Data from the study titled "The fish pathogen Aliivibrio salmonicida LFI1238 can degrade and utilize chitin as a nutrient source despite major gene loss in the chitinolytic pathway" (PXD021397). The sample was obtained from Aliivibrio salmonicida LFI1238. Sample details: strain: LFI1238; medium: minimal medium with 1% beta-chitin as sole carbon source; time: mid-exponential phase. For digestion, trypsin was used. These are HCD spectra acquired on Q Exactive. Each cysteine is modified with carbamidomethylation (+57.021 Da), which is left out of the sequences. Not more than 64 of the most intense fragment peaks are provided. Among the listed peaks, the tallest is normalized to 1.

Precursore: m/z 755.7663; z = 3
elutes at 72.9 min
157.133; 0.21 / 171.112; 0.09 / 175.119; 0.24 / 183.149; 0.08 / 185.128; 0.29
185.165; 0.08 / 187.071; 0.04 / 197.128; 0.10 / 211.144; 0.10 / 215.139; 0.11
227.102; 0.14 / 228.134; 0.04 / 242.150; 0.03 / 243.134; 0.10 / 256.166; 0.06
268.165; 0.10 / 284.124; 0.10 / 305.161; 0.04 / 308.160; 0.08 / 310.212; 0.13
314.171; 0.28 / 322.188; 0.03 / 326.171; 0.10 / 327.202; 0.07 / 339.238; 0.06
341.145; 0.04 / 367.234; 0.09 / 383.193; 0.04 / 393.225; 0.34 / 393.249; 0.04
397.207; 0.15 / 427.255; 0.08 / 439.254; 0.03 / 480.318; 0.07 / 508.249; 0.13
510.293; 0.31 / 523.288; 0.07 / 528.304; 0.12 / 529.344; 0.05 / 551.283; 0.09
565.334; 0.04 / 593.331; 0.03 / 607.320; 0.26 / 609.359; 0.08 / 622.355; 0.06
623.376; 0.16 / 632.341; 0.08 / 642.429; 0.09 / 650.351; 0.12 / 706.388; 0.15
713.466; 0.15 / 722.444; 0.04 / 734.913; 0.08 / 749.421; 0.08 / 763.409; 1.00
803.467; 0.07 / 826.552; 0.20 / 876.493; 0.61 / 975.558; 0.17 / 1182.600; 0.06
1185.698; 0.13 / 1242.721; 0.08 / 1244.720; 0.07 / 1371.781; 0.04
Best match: AIELTIVGPEGPLVIGVVDAFR (confidence 99%)
Mods: none; Chemical formula: C105H173N25O30; Theoretical neutral mass: 2264.2780 Da; Species: Aliivibrio salmonicida; Residues whose order the peaks leave open: A1-I2, I6-G8, P9-E10, P12-L13
Annotation:
mz,ion
175.119,y1
322.188,y2
393.225,y3
508.249,y4
607.320,y5
706.388,y6
763.409,y7
876.493,y8
975.558,y9
1185.698,y11
1242.721,y12
734.913,y14^2
185.128,b2
314.171,b3
427.255,b4
528.304,b5
305.161,y2-NH3
510.293,b5-H2O
623.376,b6-H2O
722.444,b7-H2O
157.133,a2
171.112,IG internal
183.149,PL-CO internal
187.071,EG internal
197.128,LT-H2O internal
211.144,PL internal
215.139,LT internal
227.102,PE internal
243.134,IE internal
256.166,GVV internal
268.165,GPL internal
284.124,GPE internal
310.212,PLV internal
341.145,GPEG internal
367.234,IVGP internal
383.193,VGPE internal
397.207,EGPL internal
480.318,PLVIG internal
593.331,PEGPLV internal